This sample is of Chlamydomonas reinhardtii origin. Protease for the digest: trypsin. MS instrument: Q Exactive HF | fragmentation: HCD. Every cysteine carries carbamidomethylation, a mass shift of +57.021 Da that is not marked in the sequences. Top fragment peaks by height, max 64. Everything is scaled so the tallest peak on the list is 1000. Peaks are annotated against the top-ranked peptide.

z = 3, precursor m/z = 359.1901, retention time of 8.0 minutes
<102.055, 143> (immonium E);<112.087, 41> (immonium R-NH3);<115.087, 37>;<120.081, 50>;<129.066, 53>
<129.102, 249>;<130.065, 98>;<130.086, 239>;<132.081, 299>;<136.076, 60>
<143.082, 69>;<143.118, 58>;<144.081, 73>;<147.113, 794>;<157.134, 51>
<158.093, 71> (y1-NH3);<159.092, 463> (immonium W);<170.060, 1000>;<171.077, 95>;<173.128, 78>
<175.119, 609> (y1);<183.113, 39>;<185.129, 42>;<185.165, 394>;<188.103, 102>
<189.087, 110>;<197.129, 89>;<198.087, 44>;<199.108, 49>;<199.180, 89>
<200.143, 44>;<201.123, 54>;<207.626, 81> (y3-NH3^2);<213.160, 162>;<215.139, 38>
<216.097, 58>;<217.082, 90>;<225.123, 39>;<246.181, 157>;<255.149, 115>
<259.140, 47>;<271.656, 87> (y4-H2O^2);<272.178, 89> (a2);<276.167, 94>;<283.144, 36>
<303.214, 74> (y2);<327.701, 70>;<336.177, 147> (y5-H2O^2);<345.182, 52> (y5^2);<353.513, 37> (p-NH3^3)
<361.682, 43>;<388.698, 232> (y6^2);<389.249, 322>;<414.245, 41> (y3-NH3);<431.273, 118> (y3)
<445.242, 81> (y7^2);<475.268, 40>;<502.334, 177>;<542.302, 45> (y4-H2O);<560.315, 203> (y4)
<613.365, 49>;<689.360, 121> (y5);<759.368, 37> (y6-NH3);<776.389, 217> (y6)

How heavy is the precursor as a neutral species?
With 1.00728 as the proton mass, (m/z − 1.00728) × 3 = 1074.548 Da.

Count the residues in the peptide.
Residue count: 8.

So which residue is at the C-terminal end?
R, that is, arginine.

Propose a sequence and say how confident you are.
WLSEEQKR
Reliability: very high, 99%

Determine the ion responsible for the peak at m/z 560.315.
Assignment for m/z 560.315: y4, i.e. the last 4 residues (EQKR), charge 1+.